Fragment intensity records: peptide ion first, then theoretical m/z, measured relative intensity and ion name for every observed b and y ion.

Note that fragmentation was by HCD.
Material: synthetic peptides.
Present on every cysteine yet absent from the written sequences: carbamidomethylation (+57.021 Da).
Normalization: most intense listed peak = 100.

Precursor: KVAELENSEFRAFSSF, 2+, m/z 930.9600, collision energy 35
m/z 166.086, Int. 29 (y1)
m/z 228.171, Int. 42 (b2)
m/z 253.118, Int. 29 (y2)
m/z 299.208, Int. 42 (b3)
m/z 340.150, Int. 8 (y3)
m/z 428.250, Int. 25 (b4)
m/z 541.334, Int. 21 (b5)
m/z 652.336, Int. 12 (b11++)
m/z 670.377, Int. 17 (b6)
m/z 687.854, Int. 8 (b12++)
m/z 714.357, Int. 33 (y6)
m/z 761.388, Int. 12 (b13++)
m/z 784.420, Int. 8 (b7)
m/z 804.904, Int. 8 (b14++)
m/z 817.378, Int. 4 (y14++)
m/z 848.420, Int. 4 (b15++)
m/z 861.425, Int. 87 (y7)
m/z 990.468, Int. 29 (y8)
m/z 1000.495, Int. 8 (b9)
m/z 1077.500, Int. 67 (y9)
m/z 1147.563, Int. 8 (b10)
m/z 1191.543, Int. 100 (y10)
m/z 1320.585, Int. 71 (y11)
m/z 1433.670, Int. 17 (y12)

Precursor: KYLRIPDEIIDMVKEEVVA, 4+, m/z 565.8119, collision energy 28
m/z 189.123, Int. 29 (y2)
m/z 443.761, Int. 4 (b7++)
m/z 508.282, Int. 7 (b8++)
m/z 564.824, Int. 25 (b9++)
m/z 615.338, Int. 7 (b15+++)
m/z 621.366, Int. 20 (b10++)
m/z 658.352, Int. 73 (b16+++)
m/z 674.372, Int. 3 (y6)
m/z 678.880, Int. 31 (b11++)
m/z 687.863, Int. 1 (y12++)
m/z 691.375, Int. 100 (b17+++)
m/z 724.398, Int. 12 (b18+++)
m/z 744.400, Int. 29 (b12++)
m/z 793.934, Int. 56 (b13++)
m/z 857.982, Int. 6 (b14++)
m/z 886.515, Int. 2 (b7)
m/z 922.503, Int. 4 (b15++)
m/z 987.024, Int. 30 (b16++)
m/z 1015.557, Int. 3 (b8)
m/z 1036.558, Int. 32 (b17++)
m/z 1128.641, Int. 3 (b9)

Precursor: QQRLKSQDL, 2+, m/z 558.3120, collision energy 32
m/z 132.102, Int. 12 (y1)
m/z 247.129, Int. 16 (y2)
m/z 257.124, Int. 6 (b2)
m/z 371.222, Int. 17 (b6++)
m/z 375.187, Int. 6 (y3)
m/z 413.226, Int. 19 (b3)
m/z 435.251, Int. 20 (b7++)
m/z 462.219, Int. 10 (y4)
m/z 492.765, Int. 100 (b8++)
m/z 494.283, Int. 3 (y8++)
m/z 526.310, Int. 29 (b4)
m/z 590.314, Int. 7 (y5)
m/z 654.405, Int. 82 (b5)
m/z 703.398, Int. 7 (y6)
m/z 741.437, Int. 17 (b6)
m/z 859.500, Int. 19 (y7)
m/z 869.495, Int. 9 (b7)
m/z 987.558, Int. 8 (y8)

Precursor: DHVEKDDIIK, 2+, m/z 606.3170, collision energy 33
m/z 147.113, Int. 33 (y1)
m/z 253.093, Int. 100 (b2)
m/z 260.197, Int. 18 (y2)
m/z 352.162, Int. 33 (b3)
m/z 362.667, Int. 1 (b6++)
m/z 373.281, Int. 9 (y3)
m/z 420.180, Int. 9 (b7++)
m/z 476.722, Int. 12 (b8++)
m/z 480.274, Int. 2 (y8++)
m/z 481.204, Int. 14 (b4)
m/z 488.308, Int. 8 (y4)
m/z 533.264, Int. 2 (b9++)
m/z 548.803, Int. 35 (y9++)
m/z 603.335, Int. 7 (y5)
m/z 609.299, Int. 4 (b5)
m/z 724.326, Int. 10 (b6)
m/z 731.430, Int. 11 (y6)
m/z 839.353, Int. 19 (b7)
m/z 860.472, Int. 38 (y7)
m/z 952.437, Int. 26 (b8)
m/z 959.541, Int. 46 (y8)
m/z 1065.521, Int. 13 (b9)

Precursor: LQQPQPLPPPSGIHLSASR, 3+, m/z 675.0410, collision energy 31
m/z 175.119, Int. 2 (y1)
m/z 242.150, Int. 24 (b2)
m/z 262.151, Int. 1 (y2)
m/z 335.685, Int. 2 (y6++)
m/z 370.208, Int. 13 (b3)
m/z 420.220, Int. 3 (y4)
m/z 512.780, Int. 8 (y10++)
m/z 533.304, Int. 4 (y5)
m/z 561.307, Int. 29 (y11++)
m/z 595.320, Int. 3 (b5)
m/z 609.833, Int. 100 (y12++)
m/z 666.375, Int. 2 (y13++)
m/z 670.363, Int. 4 (y6)
m/z 714.902, Int. 5 (y14++)
m/z 827.457, Int. 3 (y16++)
m/z 840.469, Int. 1 (y8)
m/z 927.501, Int. 1 (y9)
m/z 1024.553, Int. 8 (y10)
m/z 1121.606, Int. 10 (y11)
m/z 1218.659, Int. 25 (y12)
m/z 1428.796, Int. 6 (y14)

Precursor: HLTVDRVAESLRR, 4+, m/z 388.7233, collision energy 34
m/z 175.119, Int. 35 (y1)
m/z 222.656, Int. 2 (y3++)
m/z 251.150, Int. 32 (b2)
m/z 266.172, Int. 37 (y4++)
m/z 329.533, Int. 34 (y8+++)
m/z 330.693, Int. 3 (y5++)
m/z 331.220, Int. 1 (y2)
m/z 352.198, Int. 7 (b3)
m/z 361.701, Int. 5 (b6++)
m/z 366.212, Int. 16 (y6++)
m/z 367.876, Int. 2 (y9+++)
m/z 400.898, Int. 6 (y10+++)
m/z 411.235, Int. 4 (b7++)
m/z 415.746, Int. 18 (y7++)
m/z 434.581, Int. 86 (y11+++)
m/z 446.754, Int. 6 (b8++)
m/z 451.266, Int. 2 (b4)
m/z 459.925, Int. 2 (b12+++)
m/z 472.276, Int. 100 (y12+++)
m/z 493.796, Int. 4 (y8++)
m/z 511.275, Int. 4 (b9++)
m/z 531.336, Int. 2 (y4)
m/z 551.310, Int. 4 (y9++)
m/z 554.791, Int. 2 (b10++)
m/z 566.293, Int. 2 (b5)
m/z 600.844, Int. 7 (y10++)
m/z 651.368, Int. 12 (y11++)
m/z 660.379, Int. 1 (y5)

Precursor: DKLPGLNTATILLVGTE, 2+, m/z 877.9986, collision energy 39
m/z 148.060, Int. 100 (y1)
m/z 244.129, Int. 46 (b2)
m/z 249.108, Int. 71 (y2)
m/z 306.130, Int. 19 (y3)
m/z 357.213, Int. 62 (b3)
m/z 405.198, Int. 11 (y4)
m/z 420.235, Int. 5 (b8++)
m/z 455.753, Int. 3 (b9++)
m/z 506.277, Int. 18 (b10++)
m/z 511.287, Int. 7 (b5)
m/z 518.282, Int. 5 (y5)
m/z 562.819, Int. 7 (b11++)
m/z 624.372, Int. 16 (b6)
m/z 738.414, Int. 9 (b7)
m/z 839.462, Int. 8 (b8)
m/z 910.499, Int. 11 (b9)
m/z 1011.547, Int. 37 (b10)
m/z 1124.631, Int. 45 (b11)
m/z 1237.715, Int. 23 (b12)
m/z 1350.799, Int. 8 (b13)

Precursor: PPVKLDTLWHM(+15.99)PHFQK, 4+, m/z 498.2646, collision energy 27
m/z 147.113, Int. 12 (y1)
m/z 325.697, Int. 20 (b6++)
m/z 328.679, Int. 8 (y5++)
m/z 376.180, Int. 4 (y8+++)
m/z 396.557, Int. 12 (b10+++)
m/z 402.197, Int. 4 (y6++)
m/z 422.240, Int. 8 (y3)
m/z 422.276, Int. 8 (b4)
m/z 432.763, Int. 4 (b8++)
m/z 445.569, Int. 28 (b11+++)
m/z 447.557, Int. 8 (y10+++)
m/z 470.727, Int. 20 (y7++)
m/z 523.606, Int. 4 (b13+++)
m/z 559.299, Int. 4 (y4)
m/z 563.766, Int. 36 (y8++)
m/z 566.292, Int. 4 (y13+++)
m/z 594.332, Int. 16 (b10++)
m/z 599.315, Int. 4 (y14+++)
m/z 615.315, Int. 12 (b15+++)
m/z 620.308, Int. 8 (y9++)
m/z 631.666, Int. 100 (y15+++)
m/z 650.387, Int. 8 (b6)
m/z 656.352, Int. 32 (y5)
m/z 667.850, Int. 4 (b11++)
m/z 670.832, Int. 16 (y10++)
m/z 728.346, Int. 4 (y11++)
m/z 784.888, Int. 8 (y12++)
m/z 848.935, Int. 12 (y13++)

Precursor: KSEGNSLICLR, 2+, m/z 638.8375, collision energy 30
m/z 175.119, Int. 18 (y1)
m/z 216.134, Int. 13 (b2)
m/z 288.203, Int. 6 (y2)
m/z 345.177, Int. 10 (b3)
m/z 402.198, Int. 4 (b4)
m/z 448.234, Int. 25 (y3)
m/z 516.241, Int. 4 (b5)
m/z 561.318, Int. 24 (y4)
m/z 574.790, Int. 2 (y10++)
m/z 603.273, Int. 3 (b6)
m/z 674.402, Int. 18 (y5)
m/z 716.357, Int. 5 (b7)
m/z 761.434, Int. 32 (y6)
m/z 829.441, Int. 6 (b8)
m/z 875.477, Int. 14 (y7)
m/z 932.498, Int. 51 (y8)
m/z 989.472, Int. 2 (b9)
m/z 1061.541, Int. 47 (y9)
m/z 1102.556, Int. 3 (b10)
m/z 1148.573, Int. 100 (y10)

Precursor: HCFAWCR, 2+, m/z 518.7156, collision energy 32
m/z 175.119, Int. 13 (y1)
m/z 298.097, Int. 52 (b2)
m/z 335.150, Int. 6 (y2)
m/z 445.165, Int. 5 (b3)
m/z 450.186, Int. 3 (y6++)
m/z 516.202, Int. 6 (b4)
m/z 521.229, Int. 12 (y3)
m/z 592.266, Int. 26 (y4)
m/z 702.282, Int. 3 (b5)
m/z 739.334, Int. 79 (y5)
m/z 899.365, Int. 100 (y6)

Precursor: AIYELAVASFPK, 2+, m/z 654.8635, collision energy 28
m/z 147.113, Int. 5 (y1)
m/z 185.128, Int. 37 (b2)
m/z 244.166, Int. 33 (y2)
m/z 348.192, Int. 17 (b3)
m/z 391.234, Int. 16 (y3)
m/z 416.750, Int. 2 (y8++)
m/z 477.234, Int. 35 (b4)
m/z 478.266, Int. 18 (y4)
m/z 549.303, Int. 37 (y5)
m/z 562.803, Int. 13 (y10++)
m/z 590.318, Int. 12 (b5)
m/z 648.372, Int. 51 (y6)
m/z 661.356, Int. 11 (b6)
m/z 719.409, Int. 90 (y7)
m/z 760.424, Int. 7 (b7)
m/z 831.461, Int. 3 (b8)
m/z 832.493, Int. 83 (y8)
m/z 961.535, Int. 54 (y9)
m/z 1124.599, Int. 100 (y10)

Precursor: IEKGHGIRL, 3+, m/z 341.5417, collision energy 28
m/z 243.134, Int. 4 (b2)
m/z 288.203, Int. 6 (y2)
m/z 298.187, Int. 25 (y5++)
m/z 326.698, Int. 22 (y6++)
m/z 390.746, Int. 44 (y7++)
m/z 401.287, Int. 6 (y3)
m/z 446.262, Int. 100 (b8++)
m/z 455.267, Int. 49 (y8++)
m/z 458.309, Int. 58 (y4)
m/z 595.367, Int. 17 (y5)
m/z 652.389, Int. 67 (y6)
m/z 780.484, Int. 1 (y7)